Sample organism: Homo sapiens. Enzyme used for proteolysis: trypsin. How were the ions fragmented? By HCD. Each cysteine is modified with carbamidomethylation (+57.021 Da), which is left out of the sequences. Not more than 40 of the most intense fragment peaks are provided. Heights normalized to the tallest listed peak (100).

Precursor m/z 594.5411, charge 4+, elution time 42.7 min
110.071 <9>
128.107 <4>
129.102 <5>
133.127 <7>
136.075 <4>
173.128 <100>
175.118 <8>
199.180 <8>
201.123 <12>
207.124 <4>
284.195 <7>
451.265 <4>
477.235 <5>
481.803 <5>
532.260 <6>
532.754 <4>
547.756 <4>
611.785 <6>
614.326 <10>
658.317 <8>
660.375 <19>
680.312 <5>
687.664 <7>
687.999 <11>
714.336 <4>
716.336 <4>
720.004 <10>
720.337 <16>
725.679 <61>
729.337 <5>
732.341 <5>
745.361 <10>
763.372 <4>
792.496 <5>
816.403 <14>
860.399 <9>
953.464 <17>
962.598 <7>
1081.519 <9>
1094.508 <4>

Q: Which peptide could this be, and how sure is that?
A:
1. SLNNFRAEQPHQHAMYYLR [almost certain, 99%]

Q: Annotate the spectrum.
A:
110.07 → Imm-H
136.08 → Imm-Y
173.13 → a2
175.12 → y1
201.12 → b2
451.27 → y3
477.24 → y7(2+)
532.26 → internal NNFR
532.75 → y8-NH3(2+)
614.33 → y4
658.32 → y10(2+)
687.66 → y16(3+)
688.00 → y16(3+) isotope
725.68 → y17(3+)
745.36 → y5
763.37 → y18(3+)
816.40 → y6
953.46 → y7
1081.52 → y8

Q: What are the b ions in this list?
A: b2.

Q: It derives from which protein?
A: Insulin-degrading enzyme (IDE, P14735), residues 669 to 687.

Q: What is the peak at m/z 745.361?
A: At m/z 745.361: y5, corresponding to the last 5 residues (MYYLR), charge 1+.

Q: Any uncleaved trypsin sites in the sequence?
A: 1: after R6.